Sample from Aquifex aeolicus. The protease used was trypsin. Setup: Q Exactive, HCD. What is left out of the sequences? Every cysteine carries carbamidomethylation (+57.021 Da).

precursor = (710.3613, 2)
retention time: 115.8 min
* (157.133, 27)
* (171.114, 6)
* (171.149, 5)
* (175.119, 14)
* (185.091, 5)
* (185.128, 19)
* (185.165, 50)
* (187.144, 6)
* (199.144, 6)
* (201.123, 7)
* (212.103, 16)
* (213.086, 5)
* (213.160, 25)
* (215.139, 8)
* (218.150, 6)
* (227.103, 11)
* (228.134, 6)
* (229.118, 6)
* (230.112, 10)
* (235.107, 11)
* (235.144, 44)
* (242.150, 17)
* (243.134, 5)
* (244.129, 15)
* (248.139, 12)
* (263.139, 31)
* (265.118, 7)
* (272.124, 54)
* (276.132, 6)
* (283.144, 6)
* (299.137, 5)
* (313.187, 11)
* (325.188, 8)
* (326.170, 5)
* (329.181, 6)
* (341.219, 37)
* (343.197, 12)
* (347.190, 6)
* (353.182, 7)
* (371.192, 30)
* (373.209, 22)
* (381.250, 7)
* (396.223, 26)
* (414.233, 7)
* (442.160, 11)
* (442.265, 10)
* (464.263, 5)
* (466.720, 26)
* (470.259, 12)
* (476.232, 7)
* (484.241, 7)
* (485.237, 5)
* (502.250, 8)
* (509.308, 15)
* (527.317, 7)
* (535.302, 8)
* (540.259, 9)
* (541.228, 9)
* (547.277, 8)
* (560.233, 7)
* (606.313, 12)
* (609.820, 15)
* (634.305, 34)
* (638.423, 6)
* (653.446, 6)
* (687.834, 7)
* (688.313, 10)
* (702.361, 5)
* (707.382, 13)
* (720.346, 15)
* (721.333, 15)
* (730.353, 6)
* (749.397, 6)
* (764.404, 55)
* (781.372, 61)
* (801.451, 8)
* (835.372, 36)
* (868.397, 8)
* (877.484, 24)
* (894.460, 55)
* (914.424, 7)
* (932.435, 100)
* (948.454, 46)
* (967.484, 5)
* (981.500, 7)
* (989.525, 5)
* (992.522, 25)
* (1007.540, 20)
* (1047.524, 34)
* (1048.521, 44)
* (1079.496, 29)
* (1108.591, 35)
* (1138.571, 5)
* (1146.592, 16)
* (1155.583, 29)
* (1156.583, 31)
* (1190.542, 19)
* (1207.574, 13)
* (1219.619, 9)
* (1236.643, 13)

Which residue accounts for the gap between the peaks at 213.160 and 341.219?
A residue mass of 128.059, that of glutamine (Q), matches the observed gap of 128.059.

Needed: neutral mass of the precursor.
1418.708 Da, from (m/z − 1.00728) × 2.

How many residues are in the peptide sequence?
Number of residues: 12.

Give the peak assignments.
185.17 -> a2 | 213.16 -> b2 | 341.22 -> b3 | 373.21 -> y3 | 466.72 -> y8++ | 484.24 -> y4-H2O | 502.25 -> y4 | 540.26 -> y9++ | 560.23 -> internal PFGEE | 688.31 -> y6 | 835.37 -> y7 | 914.42 -> y8-H2O | 932.44 -> y8 | 1047.52 -> b9 | 1048.52 -> b9 13C | 1079.50 -> y9 | 1190.54 -> y10-NH3 | 1207.57 -> y10

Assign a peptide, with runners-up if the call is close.
VIQFPFGEEPEK, 99%
Likely co-fragmented peptide: AIQTLIFSAEEAK, charge 2, m/z 710.89; its peaks: 185.13 -> b2 | 218.15 -> y2 | 313.19 -> b3 | 414.23 -> b4 | 476.23 -> y4 | 527.32 -> b5 | 634.31 -> y6 | 781.37 -> y7 | 894.46 -> y8 | 1007.54 -> y9 | 1108.59 -> y10 | 1236.64 -> y11